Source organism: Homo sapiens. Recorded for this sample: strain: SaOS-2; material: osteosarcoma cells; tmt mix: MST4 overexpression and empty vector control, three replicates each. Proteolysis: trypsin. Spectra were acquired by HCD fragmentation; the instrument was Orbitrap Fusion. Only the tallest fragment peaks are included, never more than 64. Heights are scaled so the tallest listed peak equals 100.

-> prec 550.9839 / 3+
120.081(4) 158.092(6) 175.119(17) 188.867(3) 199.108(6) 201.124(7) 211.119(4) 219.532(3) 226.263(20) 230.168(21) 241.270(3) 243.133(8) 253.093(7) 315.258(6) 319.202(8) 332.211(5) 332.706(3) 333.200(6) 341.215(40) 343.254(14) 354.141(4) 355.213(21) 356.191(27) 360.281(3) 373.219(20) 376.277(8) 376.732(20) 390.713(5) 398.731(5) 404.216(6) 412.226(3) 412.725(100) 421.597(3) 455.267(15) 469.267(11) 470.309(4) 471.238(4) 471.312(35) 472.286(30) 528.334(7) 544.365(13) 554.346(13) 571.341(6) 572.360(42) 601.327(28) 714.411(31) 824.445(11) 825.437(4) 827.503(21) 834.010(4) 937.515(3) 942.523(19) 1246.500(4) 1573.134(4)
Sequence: (+229.16)-LQTHDIIEVPTR
P(correct): 0.99
Modifications: a TMT 6/10/11-plex tag on the N-terminus
Precursor mass error: -0.3 ppm
Share of listed intensity explained: 71%
Bonds covered: 10 of 11
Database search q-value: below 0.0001
Protein: WASH complex subunit 5 (WASHC5, Q12768)
Residues: 644-655
Species: Homo sapiens
Observed mass: 1649.930 Da
Order taken from the database: P10-T11
Labelled peaks: {"175.119": "y1", "373.219": "y3", "472.286": "y4", "601.327": "y5", "714.411": "y6", "827.503": "y7", "942.523": "y8", "343.254": "b1", "471.312": "b2", "572.360": "b3", "355.213": "b4++", "824.445": "b5", "412.725": "b5++", "469.267": "b6++", "158.092": "y1-NH3", "356.191": "y3-NH3", "554.346": "b3-H2O", "404.216": "b5-NH3++", "315.258": "a1", "544.365": "a3", "199.108": "int. PT", "243.133": "int. IE", "253.093": "int. HD", "354.141": "int. THD", "230.168": "tag ion"}